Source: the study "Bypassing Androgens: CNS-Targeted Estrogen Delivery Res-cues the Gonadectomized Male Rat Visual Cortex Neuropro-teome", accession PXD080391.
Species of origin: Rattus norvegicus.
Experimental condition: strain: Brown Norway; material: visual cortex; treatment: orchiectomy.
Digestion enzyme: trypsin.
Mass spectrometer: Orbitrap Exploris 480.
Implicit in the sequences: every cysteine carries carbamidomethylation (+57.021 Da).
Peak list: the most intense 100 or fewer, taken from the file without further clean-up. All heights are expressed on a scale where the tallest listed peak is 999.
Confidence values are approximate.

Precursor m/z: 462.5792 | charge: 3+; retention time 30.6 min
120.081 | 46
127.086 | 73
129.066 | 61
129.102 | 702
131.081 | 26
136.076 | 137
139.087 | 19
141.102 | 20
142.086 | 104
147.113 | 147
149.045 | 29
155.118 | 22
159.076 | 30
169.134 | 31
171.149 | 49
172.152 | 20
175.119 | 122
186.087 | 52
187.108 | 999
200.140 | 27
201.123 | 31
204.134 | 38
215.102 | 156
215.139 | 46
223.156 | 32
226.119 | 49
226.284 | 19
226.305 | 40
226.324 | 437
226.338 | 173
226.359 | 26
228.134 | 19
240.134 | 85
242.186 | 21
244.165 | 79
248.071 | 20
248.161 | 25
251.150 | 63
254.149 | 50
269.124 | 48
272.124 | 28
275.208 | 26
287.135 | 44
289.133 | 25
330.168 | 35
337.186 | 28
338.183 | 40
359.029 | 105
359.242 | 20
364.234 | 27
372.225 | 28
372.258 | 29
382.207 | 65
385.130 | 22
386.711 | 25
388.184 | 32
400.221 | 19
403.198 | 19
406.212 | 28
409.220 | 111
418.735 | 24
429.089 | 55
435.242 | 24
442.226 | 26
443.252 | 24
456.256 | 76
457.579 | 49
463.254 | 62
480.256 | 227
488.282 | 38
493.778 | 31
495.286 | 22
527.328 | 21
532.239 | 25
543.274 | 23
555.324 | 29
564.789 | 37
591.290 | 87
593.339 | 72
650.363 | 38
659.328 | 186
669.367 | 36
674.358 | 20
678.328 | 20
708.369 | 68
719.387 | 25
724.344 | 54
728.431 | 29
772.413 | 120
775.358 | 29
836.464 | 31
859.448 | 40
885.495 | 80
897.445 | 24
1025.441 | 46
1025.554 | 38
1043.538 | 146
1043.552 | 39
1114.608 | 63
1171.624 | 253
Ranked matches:
1. DVGAGTLLHSCKK, 99%
PTMs: only the fixed ones | Theoretical neutral mass: 1384.7133 Da | Mass error: +1.8 ppm | Share of listed intensity explained: 43% | Bond coverage: 9 of 12 | Neutral mass: 1384.716 Da | Order not shown by the fragments: D1-V2, A4-G5, H9-S10
Peak identities:
y(1)-H2O 129.102
y(1) 147.113
internal-GAG 186.087
a(2) 187.108
b(2) 215.102
internal-VGA 228.134
b(3) 272.124
y(2) 275.208
internal-GAGT 287.135
y(5)++ 330.168
internal-LHS 338.183
internal-LLH 364.234
internal-HSC 385.130
y(6)++ 386.711
y(3) 435.242
y(7)++ 443.252
y(8)++ 493.778
y(5) 659.328
y(6) 772.413
y(7) 885.495
y(9)-H2O 1025.554
y(10) 1114.608
y(11) 1171.624